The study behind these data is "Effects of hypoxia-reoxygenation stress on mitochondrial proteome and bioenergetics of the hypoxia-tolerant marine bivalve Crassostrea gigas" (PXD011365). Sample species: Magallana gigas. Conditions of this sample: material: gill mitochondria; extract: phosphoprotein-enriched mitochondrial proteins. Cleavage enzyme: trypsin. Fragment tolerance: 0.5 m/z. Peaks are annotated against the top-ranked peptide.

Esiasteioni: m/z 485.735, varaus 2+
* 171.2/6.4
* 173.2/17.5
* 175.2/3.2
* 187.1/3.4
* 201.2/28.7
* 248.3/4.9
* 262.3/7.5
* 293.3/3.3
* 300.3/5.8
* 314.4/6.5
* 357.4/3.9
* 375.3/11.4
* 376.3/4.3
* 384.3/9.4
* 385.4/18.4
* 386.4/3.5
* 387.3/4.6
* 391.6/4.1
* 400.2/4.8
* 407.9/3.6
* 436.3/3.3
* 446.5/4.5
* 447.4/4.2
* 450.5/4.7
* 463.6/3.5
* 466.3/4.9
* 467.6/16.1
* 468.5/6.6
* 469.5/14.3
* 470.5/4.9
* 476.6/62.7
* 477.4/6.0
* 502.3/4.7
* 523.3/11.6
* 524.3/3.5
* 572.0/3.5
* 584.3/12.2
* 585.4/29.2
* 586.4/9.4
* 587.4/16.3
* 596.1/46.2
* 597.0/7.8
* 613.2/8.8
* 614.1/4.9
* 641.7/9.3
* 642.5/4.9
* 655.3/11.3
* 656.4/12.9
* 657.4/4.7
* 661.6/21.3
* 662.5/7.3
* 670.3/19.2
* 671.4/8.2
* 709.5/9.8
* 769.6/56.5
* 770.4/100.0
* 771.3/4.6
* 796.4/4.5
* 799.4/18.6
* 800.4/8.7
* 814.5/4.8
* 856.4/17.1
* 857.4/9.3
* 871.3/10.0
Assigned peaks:
175.2: y1
469.5: y3
584.3: y4
655.3: y5
770.4: y6
871.3: y7
436.3: y7 2+
201.2: b2
387.3: b4
502.3: b5
796.4: b7
173.2: a2
476.6: p-H2O 2+
470.5: y3 iso1
771.3: y6 iso1
Top candidate: VTDADFFR
Confidence in the match: 0.99
Modifications: none
Molecular formula: C44H63N11O14
Calculated mass: 969.4556 Da
Measured neutral mass: 969.455 Da